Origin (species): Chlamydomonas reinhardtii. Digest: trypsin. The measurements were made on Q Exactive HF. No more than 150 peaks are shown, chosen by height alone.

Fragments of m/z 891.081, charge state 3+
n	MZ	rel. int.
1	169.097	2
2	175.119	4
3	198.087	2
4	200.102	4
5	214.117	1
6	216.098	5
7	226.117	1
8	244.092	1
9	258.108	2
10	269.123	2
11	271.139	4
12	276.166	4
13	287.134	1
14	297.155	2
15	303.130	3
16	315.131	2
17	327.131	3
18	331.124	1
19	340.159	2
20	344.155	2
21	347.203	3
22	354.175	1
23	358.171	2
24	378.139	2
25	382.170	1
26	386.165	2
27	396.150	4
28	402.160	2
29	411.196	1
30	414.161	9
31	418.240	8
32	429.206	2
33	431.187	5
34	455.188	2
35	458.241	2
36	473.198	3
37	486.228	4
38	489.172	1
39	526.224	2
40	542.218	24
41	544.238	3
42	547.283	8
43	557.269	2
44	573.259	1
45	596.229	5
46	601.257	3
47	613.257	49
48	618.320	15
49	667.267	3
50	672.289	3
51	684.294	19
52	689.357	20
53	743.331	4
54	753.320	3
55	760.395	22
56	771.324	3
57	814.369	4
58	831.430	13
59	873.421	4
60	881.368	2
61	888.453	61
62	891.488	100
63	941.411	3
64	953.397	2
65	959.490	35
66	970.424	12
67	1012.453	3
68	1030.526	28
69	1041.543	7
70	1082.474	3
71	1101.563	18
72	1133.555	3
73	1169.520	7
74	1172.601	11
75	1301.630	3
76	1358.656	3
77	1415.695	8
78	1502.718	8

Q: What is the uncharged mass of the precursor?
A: Result 2670.221 Da; calc: (m/z − 1.00728) × 3.

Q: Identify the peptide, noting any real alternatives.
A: (pyro)-QSSQQAASQAQASGGEAAAAGAAAAEAATR
Confidence in the match: high
Could also be: n/a

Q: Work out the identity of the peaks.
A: 175.12 y1, 276.17 y2, 347.20 y3, 418.24 y4, 547.28 y5, 618.32 y6, 689.36 y7, 760.40 y8, 831.43 y9, 888.45 y10, 959.49 y11, 1030.53 y12, 1101.56 y13, 1172.60 y14, 1358.66 y16, 1415.70 y17, 1502.72 y18, 414.16 b4, 542.22 b5, 613.26 b6, 684.29 b7, 771.32 b8, 970.42 b10, 1169.52 b12, 396.15 b4-H2O, 596.23 b6-NH3, 667.27 b7-NH3, 753.32 b8-H2O, 881.37 b9-H2O, 953.40 b10-NH3, 258.11 a3, 386.17 a4, 743.33 a8, 198.09 internal SQ-H2O, 200.10 internal QA, 214.12 internal AAA, 216.10 internal SQ, 244.09 internal GGE, 269.12 internal ASQ-H2O, 271.14 internal QAA, 287.13 internal ASQ, 303.13 internal SSQ, 315.13 internal GGEA, 331.12 internal SGGE, 344.16 internal SQQ, 358.17 internal QAAS, 431.19 internal SSQQ

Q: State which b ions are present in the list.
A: b4, b5, b6, b7, b8, b10 and b12.

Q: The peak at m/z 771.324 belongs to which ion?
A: At m/z 771.324 the ion is b8, which denotes the first 8 residues (QSSQQAAS), charge 1+.